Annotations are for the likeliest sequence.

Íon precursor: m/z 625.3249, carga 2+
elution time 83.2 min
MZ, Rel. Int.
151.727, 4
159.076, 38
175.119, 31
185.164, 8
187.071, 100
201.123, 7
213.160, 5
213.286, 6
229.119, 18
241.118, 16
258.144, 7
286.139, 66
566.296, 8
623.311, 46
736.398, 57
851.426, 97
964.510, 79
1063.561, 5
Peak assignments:
175.119 y1
566.296 y4
623.311 y5
736.398 y6
851.426 y7
964.510 y8
187.071 b2
286.139 b3
159.076 a2
258.144 a3
185.164 internal VI-CO
201.123 internal ID-CO
213.160 internal VI
229.119 internal ID
Match: DAVIDLGYVER (secure)
Molecular formula: C55H88N14O19
Theoretical neutral mass: 1248.6350 Da
Matched intensity: 95%
Stretches of unproven order: D1-A2, Y8-E10

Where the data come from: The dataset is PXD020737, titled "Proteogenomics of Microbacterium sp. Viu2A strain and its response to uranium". The specimen is from Microbacterium sp. Recorded for this sample: strain: Viu2A. Cleavage enzyme: trypsin. Instrument used: Q Exactive HF.